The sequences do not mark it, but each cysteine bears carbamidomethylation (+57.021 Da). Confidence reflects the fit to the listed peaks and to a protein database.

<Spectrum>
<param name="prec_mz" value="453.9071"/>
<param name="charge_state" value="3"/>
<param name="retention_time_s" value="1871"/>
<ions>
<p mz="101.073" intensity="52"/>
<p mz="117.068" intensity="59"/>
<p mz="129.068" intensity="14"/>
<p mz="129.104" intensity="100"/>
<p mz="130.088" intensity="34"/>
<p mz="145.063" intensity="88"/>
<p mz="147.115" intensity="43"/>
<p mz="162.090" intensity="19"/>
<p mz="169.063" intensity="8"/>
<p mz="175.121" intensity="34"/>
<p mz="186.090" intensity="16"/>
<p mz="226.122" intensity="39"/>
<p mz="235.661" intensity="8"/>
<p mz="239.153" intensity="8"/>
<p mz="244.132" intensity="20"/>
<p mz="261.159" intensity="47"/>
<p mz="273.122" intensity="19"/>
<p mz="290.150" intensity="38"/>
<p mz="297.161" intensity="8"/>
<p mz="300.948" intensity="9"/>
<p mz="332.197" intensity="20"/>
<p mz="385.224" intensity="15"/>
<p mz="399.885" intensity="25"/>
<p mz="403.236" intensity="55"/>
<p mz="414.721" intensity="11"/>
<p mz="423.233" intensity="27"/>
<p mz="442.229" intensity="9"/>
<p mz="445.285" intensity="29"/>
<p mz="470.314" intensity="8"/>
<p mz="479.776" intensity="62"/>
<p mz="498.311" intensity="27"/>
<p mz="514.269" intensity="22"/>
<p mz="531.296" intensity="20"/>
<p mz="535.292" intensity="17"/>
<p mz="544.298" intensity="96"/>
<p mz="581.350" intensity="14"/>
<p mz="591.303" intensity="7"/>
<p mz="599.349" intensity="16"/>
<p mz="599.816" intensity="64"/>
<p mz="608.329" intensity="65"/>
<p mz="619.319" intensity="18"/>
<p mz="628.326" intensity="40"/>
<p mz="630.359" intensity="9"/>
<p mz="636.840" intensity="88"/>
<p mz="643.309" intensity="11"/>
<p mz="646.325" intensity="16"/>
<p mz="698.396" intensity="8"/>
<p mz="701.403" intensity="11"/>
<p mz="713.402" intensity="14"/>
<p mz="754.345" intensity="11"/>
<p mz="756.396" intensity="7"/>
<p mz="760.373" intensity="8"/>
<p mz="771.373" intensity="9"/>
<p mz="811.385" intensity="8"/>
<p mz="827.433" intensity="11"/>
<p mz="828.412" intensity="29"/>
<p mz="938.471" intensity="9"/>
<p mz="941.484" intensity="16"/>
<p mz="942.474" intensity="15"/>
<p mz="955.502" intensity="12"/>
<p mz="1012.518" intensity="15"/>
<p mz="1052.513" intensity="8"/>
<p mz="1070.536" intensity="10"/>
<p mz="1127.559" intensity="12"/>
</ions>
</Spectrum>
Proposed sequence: SGQELREDLANK
P(correct): 99%
Not ruled out: none
Mass error: +15.0 ppm | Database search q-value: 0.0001 | Stretches of unproven order: R6-D8
Identified fragments: 129.104 y1-H2O; 544.298 y9^2+; 636.840 y11^2+; 145.063 b2; 608.329 y10^2+; 599.816 y10-NH3^2+; 479.776 y8^2+; 117.068 a2; 101.073 imm(Q); 261.159 y2; 147.115 y1; 628.326 y11-NH3^2+; 130.088 y1-NH3; 445.285 y4; 423.233 y7^2+; 514.269 int(LRED); 244.132 y2-NH3; 332.197 y3; 273.122 b3; 535.292 y9-H2O^2+; 186.090 int(GQ); 414.721 y7-NH3^2+
Probably co-isolated: VRELTNDQLDR (3+), giving 175.121 y1; 290.150 y2; 385.224 b3; 403.236 y3; 498.311 b4; 531.296 y4; 646.325 y5; 713.402 b6; 760.373 y6

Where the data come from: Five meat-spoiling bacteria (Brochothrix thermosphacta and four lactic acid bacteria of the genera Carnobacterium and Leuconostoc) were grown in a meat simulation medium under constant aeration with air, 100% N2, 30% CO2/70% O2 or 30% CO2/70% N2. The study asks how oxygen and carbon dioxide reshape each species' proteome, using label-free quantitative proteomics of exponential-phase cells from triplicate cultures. Conditions of this sample: material: bacterial cells; medium: meat simulation medium; time: exponential growth phase. Proteins were subjected to digestion with trypsin. Instrument: Q Exactive HF-X; fragmentation: HCD.